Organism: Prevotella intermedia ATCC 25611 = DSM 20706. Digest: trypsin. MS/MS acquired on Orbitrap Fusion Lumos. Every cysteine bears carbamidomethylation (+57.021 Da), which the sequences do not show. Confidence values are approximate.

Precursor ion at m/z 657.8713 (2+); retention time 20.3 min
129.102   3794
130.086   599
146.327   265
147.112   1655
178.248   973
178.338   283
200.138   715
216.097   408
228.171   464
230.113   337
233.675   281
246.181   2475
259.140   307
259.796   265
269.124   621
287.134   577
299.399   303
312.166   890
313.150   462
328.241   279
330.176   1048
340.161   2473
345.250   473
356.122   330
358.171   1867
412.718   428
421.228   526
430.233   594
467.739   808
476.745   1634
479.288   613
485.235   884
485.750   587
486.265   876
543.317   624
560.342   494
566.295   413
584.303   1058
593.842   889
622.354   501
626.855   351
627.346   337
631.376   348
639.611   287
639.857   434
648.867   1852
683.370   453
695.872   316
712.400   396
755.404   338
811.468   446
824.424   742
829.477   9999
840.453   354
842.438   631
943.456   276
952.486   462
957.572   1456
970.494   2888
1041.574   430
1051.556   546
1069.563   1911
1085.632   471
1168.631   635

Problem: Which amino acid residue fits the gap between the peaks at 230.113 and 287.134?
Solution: For a gap of 57.021, the match is glycine (G), with residue mass 57.021.

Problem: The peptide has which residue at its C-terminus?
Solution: It is lysine (K).

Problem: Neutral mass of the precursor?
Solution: 1313.728 Da, obtained as 2 × (m/z − 1.00728).

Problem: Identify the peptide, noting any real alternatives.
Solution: AGTGAKPTASQVVK
Est. probability: 0.99

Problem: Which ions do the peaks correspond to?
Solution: {"y1": 147.11, "y2": 246.18, "y3": 345.25, "y5": 560.34, "y6": 631.38, "y8": 829.48, "y9": 957.57, "y9^2+": 479.29, "y11": 1085.63, "y11^2+": 543.32, "y12^2+": 593.84, "y13^2+": 622.35, "b3": 230.11, "b4": 287.13, "b5": 358.17, "b6": 486.27, "b9": 755.40, "b10": 842.44, "b11": 970.49, "b11^2+": 485.75, "b12": 1069.56, "b13": 1168.63, "y1-H2O": 129.10, "y1-NH3": 130.09, "y2-H2O": 228.17, "y8-H2O": 811.47, "b4-H2O": 269.12, "b5-H2O": 340.16, "b7-NH3": 566.30, "b10-H2O": 824.42, "b10-H2O^2+": 412.72, "b11-H2O": 952.49, "b11-H2O^2+": 476.75, "b12-H2O": 1051.56, "a4": 259.14, "a5": 330.18, "a12": 1041.57, "precursor-H2O^2+": 648.87, "int. AK": 200.14, "int. SQ": 216.10, "int. PTASQ": 485.24, "int. PTASQV": 584.30}

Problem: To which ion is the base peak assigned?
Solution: The peak at m/z 829.477 is assigned to y8, which represents the last 8 residues (PTASQVVK), charge 1+.